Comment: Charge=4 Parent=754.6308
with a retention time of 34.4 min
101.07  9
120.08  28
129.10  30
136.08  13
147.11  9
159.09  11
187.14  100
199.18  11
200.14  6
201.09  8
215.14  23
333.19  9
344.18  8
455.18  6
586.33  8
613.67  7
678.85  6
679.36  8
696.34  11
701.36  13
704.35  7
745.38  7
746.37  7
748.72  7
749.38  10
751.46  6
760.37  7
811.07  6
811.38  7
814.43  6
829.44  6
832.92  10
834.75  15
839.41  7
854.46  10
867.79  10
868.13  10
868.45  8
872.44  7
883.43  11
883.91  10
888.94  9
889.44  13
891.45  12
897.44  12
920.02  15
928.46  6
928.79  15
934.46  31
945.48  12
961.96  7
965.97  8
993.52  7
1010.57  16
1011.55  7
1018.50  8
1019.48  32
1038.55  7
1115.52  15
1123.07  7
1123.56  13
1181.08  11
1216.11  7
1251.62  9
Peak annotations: 187.14 -> a_2+, 934.46 -> y_25+++, 129.10 -> y_1-H2O+, 120.08 -> imm F, 215.14 -> b_2+, 834.75 -> y_22+++, 1115.52 -> y_8+, 136.08 -> imm Y, 1123.56 -> y_19++ 13C, 891.45 -> y_24+++, 159.09 -> imm W, 696.34 -> y_17+++, 147.11 -> y_1+, 1251.62 -> y_22++, 333.19 -> y_2+, 101.07 -> imm Q, 201.09 -> internal EA, 344.18 -> b_3+, 679.36 -> y_10++ 13C, 872.44 -> y_6+, 1123.07 -> y_19++, 1216.11 -> y_21++, 678.85 -> y_10++, 811.07 -> y_21+++
Hits:
  TIEAVAADGTKTDVTADLKNEFTYQWK (confidence 0.90)
Mods: none; Chemical formula: C134H207N33O46; Calculated monoisotopic mass: 3014.4873 Da; Matched intensity: 51%; Bond coverage: 11 of 26; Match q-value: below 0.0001; Organism: Cellulophaga lytica; Measured neutral mass: 3014.494 Da

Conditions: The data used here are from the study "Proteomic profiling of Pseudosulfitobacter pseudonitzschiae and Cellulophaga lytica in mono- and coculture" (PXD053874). The study's record names Cellulophaga lytica and Pseudosulfitobacter pseudonitzschiae. Proteins were proteolysed with trypsin. Fragmentation was carried out by HCD, with Orbitrap Exploris 480 as the instrument.